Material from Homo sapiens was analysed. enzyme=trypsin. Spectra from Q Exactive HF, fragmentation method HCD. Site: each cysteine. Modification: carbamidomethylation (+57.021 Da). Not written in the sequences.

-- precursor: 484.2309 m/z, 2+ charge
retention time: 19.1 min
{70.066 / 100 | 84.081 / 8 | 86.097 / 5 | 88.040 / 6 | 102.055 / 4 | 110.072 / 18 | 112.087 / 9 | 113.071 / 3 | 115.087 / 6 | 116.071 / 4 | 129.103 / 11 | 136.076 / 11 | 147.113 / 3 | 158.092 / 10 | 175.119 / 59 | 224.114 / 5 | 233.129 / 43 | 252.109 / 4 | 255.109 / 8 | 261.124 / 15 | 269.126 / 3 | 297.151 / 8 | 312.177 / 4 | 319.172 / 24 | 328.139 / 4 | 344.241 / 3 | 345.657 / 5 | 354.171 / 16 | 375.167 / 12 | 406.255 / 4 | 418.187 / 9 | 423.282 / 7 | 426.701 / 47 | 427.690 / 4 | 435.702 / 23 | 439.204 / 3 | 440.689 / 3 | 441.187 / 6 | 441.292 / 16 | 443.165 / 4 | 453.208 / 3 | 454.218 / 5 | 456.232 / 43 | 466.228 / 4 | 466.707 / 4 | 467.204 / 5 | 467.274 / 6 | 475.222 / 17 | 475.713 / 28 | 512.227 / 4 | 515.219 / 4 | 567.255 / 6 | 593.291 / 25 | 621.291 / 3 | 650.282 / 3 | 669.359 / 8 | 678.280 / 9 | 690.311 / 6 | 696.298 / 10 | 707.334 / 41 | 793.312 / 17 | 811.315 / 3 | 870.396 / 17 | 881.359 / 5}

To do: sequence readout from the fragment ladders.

The uncharged mass of the precursor at m/z 484.2309 (2+) is 966.447 Da.

Start at 19.018 (water plus a proton) and follow the y series from the C-terminus:
y1 175.119: +156.101 = R
y3 319.172: +144.053 = possibly G + S (order not shown)
y4 456.232: +137.060 = H
y5 593.291: +137.059 = H
y6 707.334: +114.043 = N
y7 870.396: +163.062 = Y
Delta (MH+ - last y): 97.06 = P

The b ladder begins at 1.007 (a proton) and is read from the N-terminus:
b2 261.124: +260.117 = possibly L/I + M(+15.99), or P + Y (order not shown)
b3 375.167: +114.043 = N
b4 512.227: +137.060 = H

Putting the steps together: PYNHH[144.053]R. This is not a full sequence.

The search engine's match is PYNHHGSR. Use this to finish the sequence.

GS accounts for the 144.053 gap (calc. 144.053).
Whole peptide: calculated 966.442 Da, measured 966.447.

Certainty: high
Peak assignments:
- imm P, 70.066
- y1, 175.119
- y7-18^2, 426.701
- y4, 456.232
- a2, 233.129
- y6, 707.334
- parent-17^2, 475.713
- y5, 593.291
- y3, 319.172
- y7^2, 435.702
- imm H, 110.072
- y7, 870.396
- parent-18^2, 475.222
- y6^2, 354.171
- b2, 261.124
- b3, 375.167
- imm Y, 136.076
- y1-17, 158.092
- imm R-17, 112.087
- y5^2, 297.151
- y6-17, 690.311
- y6-17^2, 345.657
- int NH-28, 224.114
- b4, 512.227
- int NH, 252.109
- y4-17, 439.204